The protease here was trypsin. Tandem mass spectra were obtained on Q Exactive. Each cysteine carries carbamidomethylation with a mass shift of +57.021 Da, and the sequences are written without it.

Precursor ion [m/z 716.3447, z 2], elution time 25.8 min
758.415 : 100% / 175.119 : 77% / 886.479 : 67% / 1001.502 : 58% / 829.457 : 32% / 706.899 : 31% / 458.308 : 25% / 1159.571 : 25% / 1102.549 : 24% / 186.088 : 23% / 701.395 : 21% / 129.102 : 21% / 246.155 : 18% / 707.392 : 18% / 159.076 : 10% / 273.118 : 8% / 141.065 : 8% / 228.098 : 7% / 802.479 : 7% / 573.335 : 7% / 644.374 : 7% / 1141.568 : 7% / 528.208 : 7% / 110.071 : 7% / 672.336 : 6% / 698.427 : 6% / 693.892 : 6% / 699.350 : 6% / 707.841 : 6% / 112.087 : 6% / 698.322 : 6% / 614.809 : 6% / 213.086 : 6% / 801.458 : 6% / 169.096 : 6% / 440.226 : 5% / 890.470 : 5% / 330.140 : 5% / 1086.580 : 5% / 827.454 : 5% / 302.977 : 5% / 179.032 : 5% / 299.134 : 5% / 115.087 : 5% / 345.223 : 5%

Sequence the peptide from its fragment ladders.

The precursor sits at m/z 716.3447 with charge 2+, so the neutral mass is 1430.675 Da.

From the C-terminus, the y series, with water plus one proton (19.018) as its origin:
y1 175.119: +156.101 = R
y2 246.155: +71.036 = A
y3 345.223: +99.068 = V
y4 458.308: +113.085 = L/I
y5 573.335: +115.027 = D
y6 644.374: +71.039 = A
y7 701.395: +57.021 = G
y8 758.415: +57.020 = G
y9 829.457: +71.042 = A
y10 886.479: +57.022 = G
y11 1001.502: +115.023 = D
y12 1102.549: +101.047 = T
y13 1159.571: +57.022 = G
Delta (MH+ - last y): 272.11 = an unassigned stretch

b ions read from the N-terminal end; the starting point is a proton (1.007):
b(n) 186.088: +185.081 = a gap (could be A + N, or G + Q, in either order)
b(n) 273.118: +87.030 = S
b(n) 330.140: +57.022 = G

From these steps alone: <185.081>SGTDGAGGADLVAR. I and L are not distinguished.

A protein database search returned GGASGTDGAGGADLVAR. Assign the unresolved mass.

- GGA: calculated 185.080, observed 185.081
Its calculated mass is 1430.675 Da, and the precursor gives 1430.675.

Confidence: 0.99
Labelled peaks:
112.087  imm R-NH3
141.065  int. AS-H2O
159.076  int. AS
175.119  y1
186.088  b3
246.155  y2
273.118  b4
330.140  b5
345.223  y3
458.308  y4
528.208  b7-H2O
573.335  y5
644.374  y6
701.395  y7
758.415  y8
829.457  y9
886.479  y10
1001.502  y11
1102.549  y12
1141.568  y13-H2O
1159.571  y13